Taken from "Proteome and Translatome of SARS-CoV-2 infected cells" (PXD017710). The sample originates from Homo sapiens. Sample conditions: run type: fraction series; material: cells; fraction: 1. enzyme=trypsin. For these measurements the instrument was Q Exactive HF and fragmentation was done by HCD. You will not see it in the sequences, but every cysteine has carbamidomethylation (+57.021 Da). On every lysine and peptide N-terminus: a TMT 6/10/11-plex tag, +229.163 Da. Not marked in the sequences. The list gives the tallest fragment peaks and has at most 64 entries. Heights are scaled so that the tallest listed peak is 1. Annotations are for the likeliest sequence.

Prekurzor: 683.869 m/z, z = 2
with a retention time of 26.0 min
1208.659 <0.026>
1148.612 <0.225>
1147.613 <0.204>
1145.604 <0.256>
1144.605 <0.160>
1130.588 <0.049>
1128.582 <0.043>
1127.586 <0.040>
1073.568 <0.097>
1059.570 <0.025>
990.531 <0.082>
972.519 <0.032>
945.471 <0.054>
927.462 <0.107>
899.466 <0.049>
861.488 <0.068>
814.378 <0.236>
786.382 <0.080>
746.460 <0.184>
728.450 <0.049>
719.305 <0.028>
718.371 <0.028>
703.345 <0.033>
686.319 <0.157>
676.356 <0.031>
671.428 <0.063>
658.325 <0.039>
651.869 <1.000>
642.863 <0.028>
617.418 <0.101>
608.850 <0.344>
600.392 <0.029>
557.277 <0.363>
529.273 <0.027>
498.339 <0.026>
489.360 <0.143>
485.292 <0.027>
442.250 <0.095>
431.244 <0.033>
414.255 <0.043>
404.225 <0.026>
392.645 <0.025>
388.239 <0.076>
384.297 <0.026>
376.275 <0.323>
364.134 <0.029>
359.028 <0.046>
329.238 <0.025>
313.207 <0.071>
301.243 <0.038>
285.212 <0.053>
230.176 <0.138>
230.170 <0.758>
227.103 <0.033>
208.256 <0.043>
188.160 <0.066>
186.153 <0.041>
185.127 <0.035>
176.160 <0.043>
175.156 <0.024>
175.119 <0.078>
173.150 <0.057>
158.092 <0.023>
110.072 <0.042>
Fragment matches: 376.28 -> y1+ +K, 489.36 -> y2+ +L, 617.42 -> y3+ +Q, 746.46 -> y4+ +E, 861.49 -> y5+ +D, 431.24 -> y5++, 990.53 -> y6+ +E, 600.39 -> y3-NH3+, 728.45 -> y4-H2O+, 972.52 -> y6-H2O+, 442.25 -> b2-CH4SO+, 557.28 -> b3-CH4SO+, 686.32 -> b4-CH4SO+, 814.38 -> b5-CH4SO+, 927.46 -> b6-CH4SO+, 651.87 -> precursor-CH4SO++, 230.17 -> whole tag
Leading candidate: M(+15.99)EDEQLK
P(correct): 99%
Formula: C52[13C]8H101N11[15N]2O20S; Matched intensity: 55%; Organism: Homo sapiens; Residues whose order the peaks leave open: none